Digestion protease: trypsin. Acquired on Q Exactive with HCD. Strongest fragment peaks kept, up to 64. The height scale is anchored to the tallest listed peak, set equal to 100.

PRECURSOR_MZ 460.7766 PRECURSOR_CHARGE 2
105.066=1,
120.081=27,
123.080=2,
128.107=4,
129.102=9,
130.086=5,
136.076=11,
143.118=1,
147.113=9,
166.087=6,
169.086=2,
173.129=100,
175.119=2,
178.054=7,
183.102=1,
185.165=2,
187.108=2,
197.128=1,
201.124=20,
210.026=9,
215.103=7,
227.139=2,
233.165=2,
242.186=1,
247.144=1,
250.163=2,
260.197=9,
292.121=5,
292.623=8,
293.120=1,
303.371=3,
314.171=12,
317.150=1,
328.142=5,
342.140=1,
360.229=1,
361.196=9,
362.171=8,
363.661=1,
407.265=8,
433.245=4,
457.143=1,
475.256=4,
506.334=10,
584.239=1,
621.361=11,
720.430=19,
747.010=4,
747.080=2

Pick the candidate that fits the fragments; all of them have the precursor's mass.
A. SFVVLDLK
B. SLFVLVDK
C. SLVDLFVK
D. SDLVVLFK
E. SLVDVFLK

The peptide is SLVDVFLK (E).

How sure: very high, 99%
Peak annotations: 147.11 [y1]; 260.20 [y2]; 407.27 [y3]; 506.33 [y4]; 621.36 [y5]; 720.43 [y6]; 201.12 [b2]; 129.10 [y1-18]; 130.09 [y1-17]; 242.19 [y2-18]; 173.13 [a2]; 187.11 [int(VD-28)]; 215.10 [int(VD)]; 247.14 [int(VF)]; 314.17 [int(VDV)]; 360.23 [int(VFL)]; 362.17 [int(DVF)]; 475.26 [int(DVFL)]; 120.08 [F immonium]